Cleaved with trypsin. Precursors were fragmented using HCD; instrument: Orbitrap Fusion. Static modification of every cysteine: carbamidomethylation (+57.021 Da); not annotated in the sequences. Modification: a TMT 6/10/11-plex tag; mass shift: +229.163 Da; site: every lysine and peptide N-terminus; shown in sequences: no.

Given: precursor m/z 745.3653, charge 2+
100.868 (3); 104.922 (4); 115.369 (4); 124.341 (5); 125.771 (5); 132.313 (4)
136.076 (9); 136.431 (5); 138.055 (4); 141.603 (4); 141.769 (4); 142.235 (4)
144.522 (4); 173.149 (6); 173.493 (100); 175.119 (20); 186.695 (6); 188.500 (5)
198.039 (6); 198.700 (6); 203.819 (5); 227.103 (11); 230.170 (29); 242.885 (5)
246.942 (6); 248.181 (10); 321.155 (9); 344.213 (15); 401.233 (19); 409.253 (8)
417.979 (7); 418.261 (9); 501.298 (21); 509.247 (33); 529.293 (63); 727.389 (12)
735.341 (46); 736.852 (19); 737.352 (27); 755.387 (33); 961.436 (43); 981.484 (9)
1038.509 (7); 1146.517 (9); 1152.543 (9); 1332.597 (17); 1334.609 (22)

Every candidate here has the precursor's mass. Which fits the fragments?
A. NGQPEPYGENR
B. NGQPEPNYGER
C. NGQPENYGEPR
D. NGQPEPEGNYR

D
Matching b and y ions: 8 for A, 8 for B, 8 for C and 12 for D.

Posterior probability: 0.99
Fragment matches: 136.076: imm(Y); 175.119: y1; 227.103: int(PE); 230.170: intact tag; 321.155: y2-NH3; 344.213: b1; 401.233: b2; 501.298: a3; 509.247: y4; 529.293: b3; 727.389: a5; 735.341: y6; 736.852: p-NH3(2+); 737.352: p-NH3(2+) 13C; 755.387: b5; 961.436: y8; 981.484: b7; 1038.509: b8; 1146.517: y10; 1152.543: b9